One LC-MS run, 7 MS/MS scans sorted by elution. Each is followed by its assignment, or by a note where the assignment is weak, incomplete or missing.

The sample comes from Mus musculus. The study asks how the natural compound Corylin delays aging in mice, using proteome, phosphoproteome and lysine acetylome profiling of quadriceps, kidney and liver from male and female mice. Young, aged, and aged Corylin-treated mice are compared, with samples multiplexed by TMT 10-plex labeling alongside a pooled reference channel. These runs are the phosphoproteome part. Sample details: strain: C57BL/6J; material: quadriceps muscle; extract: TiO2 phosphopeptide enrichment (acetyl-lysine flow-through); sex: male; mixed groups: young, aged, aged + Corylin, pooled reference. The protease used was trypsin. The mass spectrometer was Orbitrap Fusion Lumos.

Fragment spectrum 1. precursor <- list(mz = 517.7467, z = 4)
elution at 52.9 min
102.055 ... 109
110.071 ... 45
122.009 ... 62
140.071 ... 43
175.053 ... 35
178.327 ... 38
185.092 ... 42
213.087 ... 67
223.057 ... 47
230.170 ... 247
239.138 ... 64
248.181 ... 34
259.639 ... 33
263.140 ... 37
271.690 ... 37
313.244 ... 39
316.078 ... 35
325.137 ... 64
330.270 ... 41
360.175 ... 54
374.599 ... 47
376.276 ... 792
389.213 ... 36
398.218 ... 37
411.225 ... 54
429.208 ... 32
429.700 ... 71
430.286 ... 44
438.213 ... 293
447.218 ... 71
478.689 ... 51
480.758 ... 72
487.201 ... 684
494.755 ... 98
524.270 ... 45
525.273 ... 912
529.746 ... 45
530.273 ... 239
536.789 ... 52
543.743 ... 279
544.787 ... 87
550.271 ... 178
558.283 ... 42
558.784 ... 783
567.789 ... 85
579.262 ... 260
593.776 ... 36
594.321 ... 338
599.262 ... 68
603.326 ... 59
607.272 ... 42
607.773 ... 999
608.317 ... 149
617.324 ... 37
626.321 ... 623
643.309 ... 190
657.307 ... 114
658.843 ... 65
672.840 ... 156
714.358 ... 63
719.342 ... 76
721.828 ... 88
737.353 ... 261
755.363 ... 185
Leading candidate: [+229.1629]-RRS[+79.9663]C[+45.9877]DLAGVETC[+45.9877]K[+229.1629]
Posterior probability: 0.99
Precursor error: +1.8 ppm
Cleavages seen: 9 of 12
Protein: Leucine carboxyl methyltransferase 1 (Lcmt1, A2RTH5)
Identified fragments:
102.055 ... 109 = imm(E)
110.071 ... 45 = none
122.009 ... 62 = none
140.071 ... 43 = none
175.053 ... 35 = none
178.327 ... 38 = none
185.092 ... 42 = none
213.087 ... 67 = none
223.057 ... 47 = none
230.170 ... 247 = tag ion
239.138 ... 64 = none
248.181 ... 34 = none
259.639 ... 33 = none
263.140 ... 37 = y2 2+
271.690 ... 37 = b2 2+
313.244 ... 39 = none
316.078 ... 35 = none
325.137 ... 64 = b5 3+
330.270 ... 41 = none
360.175 ... 54 = none
374.599 ... 47 = none
376.276 ... 792 = y1
389.213 ... 36 = none
398.218 ... 37 = none
411.225 ... 54 = none
429.208 ... 32 = none
429.700 ... 71 = none
430.286 ... 44 = none
438.213 ... 293 = b5-H3PO4 2+
447.218 ... 71 = none
478.689 ... 51 = b5-NH3 2+
480.758 ... 72 = none
487.201 ... 684 = b5 2+
494.755 ... 98 = b6-H3PO4 2+
524.270 ... 45 = none
525.273 ... 912 = y2
529.746 ... 45 = none
530.273 ... 239 = b7-H3PO4 2+
536.789 ... 52 = none
543.743 ... 279 = b6 2+
544.787 ... 87 = none
550.271 ... 178 = none
558.283 ... 42 = none
558.784 ... 783 = b8-H3PO4 2+
567.789 ... 85 = none
579.262 ... 260 = b7 2+
593.776 ... 36 = none
594.321 ... 338 = none
599.262 ... 68 = b8-NH3 2+
603.326 ... 59 = none
607.272 ... 42 = none
607.773 ... 999 = b8 2+
608.317 ... 149 = none
617.324 ... 37 = none
626.321 ... 623 = y3
643.309 ... 190 = none
657.307 ... 114 = b9 2+
658.843 ... 65 = none
672.840 ... 156 = b10-H3PO4 2+
714.358 ... 63 = none
719.342 ... 76 = none
721.828 ... 88 = b10 2+
737.353 ... 261 = y4-H2O
755.363 ... 185 = y4

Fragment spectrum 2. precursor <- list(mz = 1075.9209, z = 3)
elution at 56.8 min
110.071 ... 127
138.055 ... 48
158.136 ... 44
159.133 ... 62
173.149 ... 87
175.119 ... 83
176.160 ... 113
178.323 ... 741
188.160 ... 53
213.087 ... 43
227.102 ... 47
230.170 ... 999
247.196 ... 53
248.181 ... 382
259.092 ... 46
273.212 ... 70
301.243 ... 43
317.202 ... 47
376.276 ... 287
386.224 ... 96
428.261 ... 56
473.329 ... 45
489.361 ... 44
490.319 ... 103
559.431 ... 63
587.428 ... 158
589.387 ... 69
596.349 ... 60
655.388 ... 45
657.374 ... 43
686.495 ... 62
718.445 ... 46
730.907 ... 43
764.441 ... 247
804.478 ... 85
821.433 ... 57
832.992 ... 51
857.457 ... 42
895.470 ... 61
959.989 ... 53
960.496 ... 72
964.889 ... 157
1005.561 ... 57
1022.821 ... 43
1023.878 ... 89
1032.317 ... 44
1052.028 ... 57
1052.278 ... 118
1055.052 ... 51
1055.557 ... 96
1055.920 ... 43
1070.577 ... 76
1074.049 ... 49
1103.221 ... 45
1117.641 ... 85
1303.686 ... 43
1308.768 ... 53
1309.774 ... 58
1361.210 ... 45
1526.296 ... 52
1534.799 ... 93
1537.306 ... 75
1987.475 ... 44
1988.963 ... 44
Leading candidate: [+229.1629]-K[+229.1629]VQHELDEAEERADIAESQVNK[+229.1629]
Posterior probability: 0.90
Precursor error: +5.1 ppm
Cleavages seen: 8 of 21
Identified fragments:
110.071 ... 127 = imm(H)
138.055 ... 48 = none
158.136 ... 44 = none
159.133 ... 62 = none
173.149 ... 87 = none
175.119 ... 83 = none
176.160 ... 113 = none
178.323 ... 741 = none
188.160 ... 53 = none
213.087 ... 43 = none
227.102 ... 47 = none
230.170 ... 999 = tag ion
247.196 ... 53 = none
248.181 ... 382 = none
259.092 ... 46 = none
273.212 ... 70 = none
301.243 ... 43 = none
317.202 ... 47 = none
376.276 ... 287 = y1
386.224 ... 96 = none
428.261 ... 56 = none
473.329 ... 45 = none
489.361 ... 44 = none
490.319 ... 103 = y2
559.431 ... 63 = a1
587.428 ... 158 = b1
589.387 ... 69 = y3
596.349 ... 60 = none
655.388 ... 45 = none
657.374 ... 43 = none
686.495 ... 62 = b2
718.445 ... 46 = none
730.907 ... 43 = none
764.441 ... 247 = none
804.478 ... 85 = y5
821.433 ... 57 = none
832.992 ... 51 = none
857.457 ... 42 = none
895.470 ... 61 = none
959.989 ... 53 = none
960.496 ... 72 = none
964.889 ... 157 = none
1005.561 ... 57 = none
1022.821 ... 43 = none
1023.878 ... 89 = none
1032.317 ... 44 = none
1052.028 ... 57 = none
1052.278 ... 118 = none
1055.052 ... 51 = b14 2+
1055.557 ... 96 = b14 2+ M+1
1055.920 ... 43 = none
1070.577 ... 76 = none
1074.049 ... 49 = none
1103.221 ... 45 = none
1117.641 ... 85 = y8
1303.686 ... 43 = none
1308.768 ... 53 = b7
1309.774 ... 58 = b7 M+1
1361.210 ... 45 = none
1526.296 ... 52 = none
1534.799 ... 93 = none
1537.306 ... 75 = none
1987.475 ... 44 = none
1988.963 ... 44 = none

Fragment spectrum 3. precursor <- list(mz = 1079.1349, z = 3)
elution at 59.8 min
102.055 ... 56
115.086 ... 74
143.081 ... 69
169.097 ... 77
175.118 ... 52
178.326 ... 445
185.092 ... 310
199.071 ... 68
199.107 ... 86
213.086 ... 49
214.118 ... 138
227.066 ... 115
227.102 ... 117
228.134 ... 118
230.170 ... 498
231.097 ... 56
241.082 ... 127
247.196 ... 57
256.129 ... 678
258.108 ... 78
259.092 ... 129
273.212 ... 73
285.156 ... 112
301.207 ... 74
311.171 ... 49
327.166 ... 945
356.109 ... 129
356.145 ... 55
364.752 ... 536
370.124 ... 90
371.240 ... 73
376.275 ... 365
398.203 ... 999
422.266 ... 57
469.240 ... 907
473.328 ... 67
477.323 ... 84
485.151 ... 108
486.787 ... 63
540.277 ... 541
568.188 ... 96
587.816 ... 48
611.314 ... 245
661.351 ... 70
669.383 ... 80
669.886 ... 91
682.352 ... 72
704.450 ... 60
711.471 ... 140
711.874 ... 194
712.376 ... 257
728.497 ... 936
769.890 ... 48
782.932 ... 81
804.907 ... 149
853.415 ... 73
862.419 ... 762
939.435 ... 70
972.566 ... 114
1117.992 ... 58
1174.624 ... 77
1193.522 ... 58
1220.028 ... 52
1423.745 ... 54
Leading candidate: [+42.0106]-AAAAAAAAAAGDSDSWDADTFS[+79.9663]M[+15.9949]EDPVRK[+229.1629]
Posterior probability: 0.25
Other contenders: [+42.0106]-AAAAAAAAAAGDS[+79.9663]DSWDADTFSM[+15.9949]EDPVRK[+229.1629] - 0.25; [+42.0106]-AAAAAAAAAAGDSDSWDADT[+79.9663]FSM[+15.9949]EDPVRK[+229.1629] - 0.20; [+42.0106]-AAAAAAAAAAGDSDS[+79.9663]WDADTFSM[+15.9949]EDPVRK[+229.1629] - 0.20
Localization is not certain.
Identified fragments (first sequence):
102.055 ... 56 = imm(E)
115.086 ... 74 = int. AA-CO
143.081 ... 69 = int. AA
169.097 ... 77 = none
175.118 ... 52 = none
178.326 ... 445 = none
185.092 ... 310 = b2
199.071 ... 68 = none
199.107 ... 86 = none
213.086 ... 49 = int. DP
214.118 ... 138 = int. AAA
227.066 ... 115 = none
227.102 ... 117 = none
228.134 ... 118 = a3
230.170 ... 498 = tag ion
231.097 ... 56 = none
241.082 ... 127 = none
247.196 ... 57 = none
256.129 ... 678 = b3
258.108 ... 78 = none
259.092 ... 129 = none
273.212 ... 73 = none
285.156 ... 112 = int. AAAA
301.207 ... 74 = none
311.171 ... 49 = none
327.166 ... 945 = b4
356.109 ... 129 = none
356.145 ... 55 = none
364.752 ... 536 = y4 2+
370.124 ... 90 = none
371.240 ... 73 = none
376.275 ... 365 = y1
398.203 ... 999 = b5
422.266 ... 57 = y5 2+
469.240 ... 907 = b6
473.328 ... 67 = none
477.323 ... 84 = none
485.151 ... 108 = none
486.787 ... 63 = y6 2+
540.277 ... 541 = b7
568.188 ... 96 = none
587.816 ... 48 = none
611.314 ... 245 = b8
661.351 ... 70 = none
669.383 ... 80 = none
669.886 ... 91 = none
682.352 ... 72 = b9
704.450 ... 60 = none
711.471 ... 140 = y4-NH3
711.874 ... 194 = none
712.376 ... 257 = none
728.497 ... 936 = y4
769.890 ... 48 = none
782.932 ... 81 = none
804.907 ... 149 = none
853.415 ... 73 = none
862.419 ... 762 = none
939.435 ... 70 = none
972.566 ... 114 = y6
1117.992 ... 58 = none
1174.624 ... 77 = none
1193.522 ... 58 = none
1220.028 ... 52 = none
1423.745 ... 54 = none

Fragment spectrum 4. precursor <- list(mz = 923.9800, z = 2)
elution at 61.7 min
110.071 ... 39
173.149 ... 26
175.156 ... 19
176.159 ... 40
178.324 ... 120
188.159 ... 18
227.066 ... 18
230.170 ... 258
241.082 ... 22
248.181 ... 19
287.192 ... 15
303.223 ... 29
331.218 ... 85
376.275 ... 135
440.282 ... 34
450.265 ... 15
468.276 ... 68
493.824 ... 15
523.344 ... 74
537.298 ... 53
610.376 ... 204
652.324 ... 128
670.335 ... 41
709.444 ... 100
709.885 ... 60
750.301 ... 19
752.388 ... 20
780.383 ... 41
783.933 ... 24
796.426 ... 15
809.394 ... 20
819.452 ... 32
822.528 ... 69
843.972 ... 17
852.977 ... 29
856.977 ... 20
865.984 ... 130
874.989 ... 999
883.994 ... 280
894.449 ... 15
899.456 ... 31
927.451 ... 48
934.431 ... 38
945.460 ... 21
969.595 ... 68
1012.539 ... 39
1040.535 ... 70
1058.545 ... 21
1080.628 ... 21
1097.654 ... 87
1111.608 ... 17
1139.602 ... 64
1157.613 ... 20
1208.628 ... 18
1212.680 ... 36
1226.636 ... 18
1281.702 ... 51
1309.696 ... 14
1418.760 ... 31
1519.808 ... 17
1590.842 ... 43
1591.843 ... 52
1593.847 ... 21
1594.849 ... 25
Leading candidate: [+229.1629]-THS[+79.9663]DQFLVSFK[+229.1629]
Posterior probability: 0.99
Precursor error: +1.2 ppm
Cleavages seen: 10 of 10
Protein: ATP synthase F(1) complex subunit gamma, mitochondrial (Atp5f1c, Q91VR2)
Identified fragments:
110.071 ... 39 = imm(H)
173.149 ... 26 = none
175.156 ... 19 = none
176.159 ... 40 = none
178.324 ... 120 = none
188.159 ... 18 = none
227.066 ... 18 = none
230.170 ... 258 = tag ion
241.082 ... 22 = none
248.181 ... 19 = none
287.192 ... 15 = none
303.223 ... 29 = a1
331.218 ... 85 = b1
376.275 ... 135 = y1
440.282 ... 34 = a2
450.265 ... 15 = b2-H2O
468.276 ... 68 = b2
493.824 ... 15 = none
523.344 ... 74 = y2
537.298 ... 53 = b3-H3PO4
610.376 ... 204 = y3
652.324 ... 128 = b4-H3PO4
670.335 ... 41 = none
709.444 ... 100 = y4
709.885 ... 60 = y10-H3PO4 2+
750.301 ... 19 = b4
752.388 ... 20 = none
780.383 ... 41 = b5-H3PO4
783.933 ... 24 = none
796.426 ... 15 = none
809.394 ... 20 = none
819.452 ... 32 = none
822.528 ... 69 = y5
843.972 ... 17 = none
852.977 ... 29 = none
856.977 ... 20 = none
865.984 ... 130 = none
874.989 ... 999 = precursor-H3PO4 2+
883.994 ... 280 = none
894.449 ... 15 = none
899.456 ... 31 = none
927.451 ... 48 = b6-H3PO4
934.431 ... 38 = none
945.460 ... 21 = none
969.595 ... 68 = y6
1012.539 ... 39 = none
1040.535 ... 70 = b7-H3PO4
1058.545 ... 21 = none
1080.628 ... 21 = y7-NH3
1097.654 ... 87 = y7
1111.608 ... 17 = none
1139.602 ... 64 = b8-H3PO4
1157.613 ... 20 = none
1208.628 ... 18 = none
1212.680 ... 36 = y8
1226.636 ... 18 = b9-H3PO4
1281.702 ... 51 = y9-H3PO4
1309.696 ... 14 = none
1418.760 ... 31 = y10-H3PO4
1519.808 ... 17 = none
1590.842 ... 43 = none
1591.843 ... 52 = none
1593.847 ... 21 = none
1594.849 ... 25 = none

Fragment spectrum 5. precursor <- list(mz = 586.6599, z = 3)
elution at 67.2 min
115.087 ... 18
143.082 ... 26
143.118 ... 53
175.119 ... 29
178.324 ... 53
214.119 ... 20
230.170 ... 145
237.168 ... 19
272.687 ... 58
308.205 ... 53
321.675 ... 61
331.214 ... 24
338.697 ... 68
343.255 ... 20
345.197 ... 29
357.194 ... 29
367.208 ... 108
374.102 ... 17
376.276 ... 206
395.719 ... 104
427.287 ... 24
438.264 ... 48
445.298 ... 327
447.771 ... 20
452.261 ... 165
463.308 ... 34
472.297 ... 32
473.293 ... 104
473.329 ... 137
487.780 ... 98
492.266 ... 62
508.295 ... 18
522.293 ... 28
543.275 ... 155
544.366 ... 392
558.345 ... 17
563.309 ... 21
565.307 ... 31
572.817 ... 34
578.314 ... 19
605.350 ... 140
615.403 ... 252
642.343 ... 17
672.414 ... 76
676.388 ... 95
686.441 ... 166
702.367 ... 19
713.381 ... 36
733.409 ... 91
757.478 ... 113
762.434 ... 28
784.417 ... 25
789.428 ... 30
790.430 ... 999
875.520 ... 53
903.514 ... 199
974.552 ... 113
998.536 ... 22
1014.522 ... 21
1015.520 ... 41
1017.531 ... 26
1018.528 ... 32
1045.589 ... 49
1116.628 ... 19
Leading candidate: [+229.1629]-DFLAGGIAAAVS[+79.9663]K[+229.1629]
Posterior probability: 0.99
Precursor error: +2.7 ppm
Cleavages seen: 12 of 12
Protein: ADP/ATP translocase 1 (Slc25a4, P48962)
Identified fragments:
115.087 ... 18 = int. AA-CO
143.082 ... 26 = int. AA
143.118 ... 53 = none
175.119 ... 29 = none
178.324 ... 53 = none
214.119 ... 20 = int. AAA
230.170 ... 145 = tag ion
237.168 ... 19 = none
272.687 ... 58 = y3-H3PO4 2+
308.205 ... 53 = y4-H3PO4 2+
321.675 ... 61 = y3 2+
331.214 ... 24 = none
338.697 ... 68 = none
343.255 ... 20 = none
345.197 ... 29 = b1
357.194 ... 29 = y4 2+
367.208 ... 108 = none
374.102 ... 17 = none
376.276 ... 206 = y1
395.719 ... 104 = none
427.287 ... 24 = none
438.264 ... 48 = none
445.298 ... 327 = y2-H3PO4
447.771 ... 20 = none
452.261 ... 165 = none
463.308 ... 34 = none
472.297 ... 32 = none
473.293 ... 104 = none
473.329 ... 137 = none
487.780 ... 98 = none
492.266 ... 62 = b2
508.295 ... 18 = none
522.293 ... 28 = none
543.275 ... 155 = y2
544.366 ... 392 = y3-H3PO4
558.345 ... 17 = none
563.309 ... 21 = none
565.307 ... 31 = none
572.817 ... 34 = none
578.314 ... 19 = none
605.350 ... 140 = b3
615.403 ... 252 = y4-H3PO4
642.343 ... 17 = y3
672.414 ... 76 = none
676.388 ... 95 = b4
686.441 ... 166 = y5-H3PO4
702.367 ... 19 = none
713.381 ... 36 = y4
733.409 ... 91 = b5
757.478 ... 113 = y6-H3PO4
762.434 ... 28 = a6
784.417 ... 25 = y5
789.428 ... 30 = none
790.430 ... 999 = b6
875.520 ... 53 = a7
903.514 ... 199 = b7
974.552 ... 113 = b8
998.536 ... 22 = none
1014.522 ... 21 = none
1015.520 ... 41 = none
1017.531 ... 26 = none
1018.528 ... 32 = none
1045.589 ... 49 = b9
1116.628 ... 19 = b10

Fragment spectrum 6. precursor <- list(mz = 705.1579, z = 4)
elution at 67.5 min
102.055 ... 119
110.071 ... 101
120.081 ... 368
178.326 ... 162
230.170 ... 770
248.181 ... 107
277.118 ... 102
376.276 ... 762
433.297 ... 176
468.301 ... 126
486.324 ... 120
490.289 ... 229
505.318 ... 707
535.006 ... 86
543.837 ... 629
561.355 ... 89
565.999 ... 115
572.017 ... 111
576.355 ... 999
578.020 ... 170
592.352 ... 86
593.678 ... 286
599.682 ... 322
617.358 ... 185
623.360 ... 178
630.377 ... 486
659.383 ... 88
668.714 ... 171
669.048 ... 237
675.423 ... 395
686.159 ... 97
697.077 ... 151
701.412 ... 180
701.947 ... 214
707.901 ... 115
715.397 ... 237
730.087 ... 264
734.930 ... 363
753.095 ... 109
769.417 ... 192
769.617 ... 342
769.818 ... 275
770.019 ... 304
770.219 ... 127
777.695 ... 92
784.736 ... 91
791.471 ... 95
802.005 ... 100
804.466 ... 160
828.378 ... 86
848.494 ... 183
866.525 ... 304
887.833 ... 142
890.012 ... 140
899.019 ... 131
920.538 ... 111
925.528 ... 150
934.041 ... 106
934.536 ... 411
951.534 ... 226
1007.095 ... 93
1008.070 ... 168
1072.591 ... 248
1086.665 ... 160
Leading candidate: [+229.1629]-LRK[+229.1629]DDPIGNLNTAFEVAEK[+229.1629]
Posterior probability: 0.90
Precursor error: +0.7 ppm
Cleavages seen: 8 of 18
Protein: Alpha-actinin-3 (Actn3, O88990)
Identified fragments:
102.055 ... 119 = imm(E)
110.071 ... 101 = none
120.081 ... 368 = imm(F)
178.326 ... 162 = none
230.170 ... 770 = tag ion
248.181 ... 107 = none
277.118 ... 102 = none
376.276 ... 762 = y1
433.297 ... 176 = none
468.301 ... 126 = none
486.324 ... 120 = b4 2+
490.289 ... 229 = none
505.318 ... 707 = y2
535.006 ... 86 = none
543.837 ... 629 = b5 2+
561.355 ... 89 = none
565.999 ... 115 = none
572.017 ... 111 = none
576.355 ... 999 = y3
578.020 ... 170 = none
592.352 ... 86 = none
593.678 ... 286 = none
599.682 ... 322 = none
617.358 ... 185 = none
623.360 ... 178 = none
630.377 ... 486 = none
659.383 ... 88 = none
668.714 ... 171 = none
669.048 ... 237 = none
675.423 ... 395 = y4
686.159 ... 97 = none
697.077 ... 151 = none
701.412 ... 180 = none
701.947 ... 214 = none
707.901 ... 115 = none
715.397 ... 237 = none
730.087 ... 264 = none
734.930 ... 363 = none
753.095 ... 109 = none
769.417 ... 192 = none
769.617 ... 342 = none
769.818 ... 275 = none
770.019 ... 304 = none
770.219 ... 127 = none
777.695 ... 92 = none
784.736 ... 91 = none
791.471 ... 95 = none
802.005 ... 100 = none
804.466 ... 160 = y5
828.378 ... 86 = none
848.494 ... 183 = none
866.525 ... 304 = none
887.833 ... 142 = none
890.012 ... 140 = b12-NH3 2+
899.019 ... 131 = none
920.538 ... 111 = none
925.528 ... 150 = b13-NH3 2+
934.041 ... 106 = b13 2+
934.536 ... 411 = none
951.534 ... 226 = y6
1007.095 ... 93 = none
1008.070 ... 168 = none
1072.591 ... 248 = none
1086.665 ... 160 = b5

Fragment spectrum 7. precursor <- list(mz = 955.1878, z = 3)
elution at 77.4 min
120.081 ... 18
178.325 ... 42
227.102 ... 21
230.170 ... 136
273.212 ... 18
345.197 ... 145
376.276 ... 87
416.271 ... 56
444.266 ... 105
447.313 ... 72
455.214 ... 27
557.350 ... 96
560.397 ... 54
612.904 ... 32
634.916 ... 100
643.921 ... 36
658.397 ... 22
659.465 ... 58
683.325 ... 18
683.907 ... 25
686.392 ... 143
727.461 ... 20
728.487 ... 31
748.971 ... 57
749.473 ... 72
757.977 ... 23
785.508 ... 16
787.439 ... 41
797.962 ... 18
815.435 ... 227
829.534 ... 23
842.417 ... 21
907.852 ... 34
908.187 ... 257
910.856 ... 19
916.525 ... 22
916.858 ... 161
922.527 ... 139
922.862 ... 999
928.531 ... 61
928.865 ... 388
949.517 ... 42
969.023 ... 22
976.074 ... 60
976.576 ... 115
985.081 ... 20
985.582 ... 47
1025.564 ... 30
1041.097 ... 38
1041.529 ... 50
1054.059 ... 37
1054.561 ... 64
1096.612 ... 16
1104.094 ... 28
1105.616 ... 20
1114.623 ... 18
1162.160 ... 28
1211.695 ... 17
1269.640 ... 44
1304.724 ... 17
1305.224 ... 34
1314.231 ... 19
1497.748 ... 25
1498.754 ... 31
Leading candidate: [+229.1629]-DVLEEPEIDLDVALRTS[+79.9663]VIAK[+229.1629]
Posterior probability: 0.85
Other contenders: [+229.1629]-DVLEEPEIDLDVALRT[+79.9663]SVIAK[+229.1629] - 0.10
Localization is not certain.
Precursor error: +0.7 ppm
Cleavages seen: 13 of 20
Protein: Titin (Ttn, A2ASS6)
Identified fragments (first sequence):
120.081 ... 18 = none
178.325 ... 42 = none
227.102 ... 21 = none
230.170 ... 136 = tag ion
273.212 ... 18 = none
345.197 ... 145 = b1
376.276 ... 87 = y1
416.271 ... 56 = a2
444.266 ... 105 = b2
447.313 ... 72 = y2
455.214 ... 27 = int. PEID
557.350 ... 96 = b3
560.397 ... 54 = y3
612.904 ... 32 = none
634.916 ... 100 = y10-H3PO4 2+
643.921 ... 36 = none
658.397 ... 22 = a4
659.465 ... 58 = y4
683.325 ... 18 = int. PEIDLD
683.907 ... 25 = y10 2+
686.392 ... 143 = b4
727.461 ... 20 = none
728.487 ... 31 = y5-H3PO4
748.971 ... 57 = y12-H3PO4 2+
749.473 ... 72 = y12-H3PO4 2+ M+1
757.977 ... 23 = none
785.508 ... 16 = none
787.439 ... 41 = a5
797.962 ... 18 = y12 2+
815.435 ... 227 = b5
829.534 ... 23 = y6-H3PO4
842.417 ... 21 = none
907.852 ... 34 = none
908.187 ... 257 = none
910.856 ... 19 = none
916.525 ... 22 = none
916.858 ... 161 = none
922.527 ... 139 = precursor-H3PO4 3+
922.862 ... 999 = none
928.531 ... 61 = none
928.865 ... 388 = none
949.517 ... 42 = precursor-NH3 3+
969.023 ... 22 = b15 2+
976.074 ... 60 = y16-H3PO4 2+
976.576 ... 115 = y16-H3PO4 2+ M+1
985.081 ... 20 = none
985.582 ... 47 = none
1025.564 ... 30 = none
1041.097 ... 38 = none
1041.529 ... 50 = b7
1054.059 ... 37 = b17-H3PO4 2+
1054.561 ... 64 = b17-H3PO4 2+ M+1
1096.612 ... 16 = none
1104.094 ... 28 = none
1105.616 ... 20 = none
1114.623 ... 18 = none
1162.160 ... 28 = none
1211.695 ... 17 = none
1269.640 ... 44 = b9
1304.724 ... 17 = none
1305.224 ... 34 = none
1314.231 ... 19 = none
1497.748 ... 25 = b11
1498.754 ... 31 = b11 M+1